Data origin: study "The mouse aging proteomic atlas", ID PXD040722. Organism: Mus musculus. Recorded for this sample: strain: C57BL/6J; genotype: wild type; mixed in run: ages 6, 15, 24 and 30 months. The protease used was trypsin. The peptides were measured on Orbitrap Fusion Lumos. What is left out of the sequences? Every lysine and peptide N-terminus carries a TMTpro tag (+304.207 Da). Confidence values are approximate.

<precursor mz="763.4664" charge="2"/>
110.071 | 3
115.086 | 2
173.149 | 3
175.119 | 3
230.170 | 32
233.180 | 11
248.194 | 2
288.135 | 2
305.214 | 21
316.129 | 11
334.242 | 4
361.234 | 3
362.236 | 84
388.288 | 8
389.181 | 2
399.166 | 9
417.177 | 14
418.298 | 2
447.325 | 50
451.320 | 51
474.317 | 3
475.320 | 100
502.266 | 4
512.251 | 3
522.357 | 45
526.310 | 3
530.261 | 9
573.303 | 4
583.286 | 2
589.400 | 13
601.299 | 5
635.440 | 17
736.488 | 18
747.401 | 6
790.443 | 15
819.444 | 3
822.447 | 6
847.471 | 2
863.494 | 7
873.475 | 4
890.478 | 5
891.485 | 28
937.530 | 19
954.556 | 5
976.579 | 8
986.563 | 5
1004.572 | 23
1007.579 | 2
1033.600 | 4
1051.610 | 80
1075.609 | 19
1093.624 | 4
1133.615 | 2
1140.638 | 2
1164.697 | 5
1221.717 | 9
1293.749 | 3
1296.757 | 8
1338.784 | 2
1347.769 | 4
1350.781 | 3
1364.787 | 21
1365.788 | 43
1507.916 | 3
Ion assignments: int PW[Dioxidation]-CO (288.135) | cleaved tag (305.214) | int PW[Dioxidation] (316.129) | a1 (334.242) | b1 (362.236) | int PW[Dioxidation]T-H2O (399.166) | int PW[Dioxidation]T (417.177) | a2 (447.325) | y1 (451.320) | b2 (475.320) | y2 (522.357) | y6^2+ (526.310) | int LPW[Dioxidation]T (530.261) | int PW[Dioxidation]TLA (601.299) | y3 (635.440) | y4 (736.488) | b4 (790.443) | a5 (863.494) | b5-H2O (873.475) | b5 (891.485) | y5-NH3 (937.530) | y5 (954.556) | a6 (976.579) | b6-H2O (986.563) | b6 (1004.572) | y6-H2O (1033.600) | y6 (1051.610) | b7 (1075.609) | y7 (1164.697)
Suggested sequence: GLPW[Dioxidation]TLAK
Match probability: 90%
Elemental formula: C59[13C]14H118N12[15N]4O18
Mass error: +1.4 ppm
Matched intensity: 74%
Cleavages seen: 7 of 7
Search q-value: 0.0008
Species: Mus musculus
Measured neutral mass: 1524.918 Da
Order not shown by the fragments: none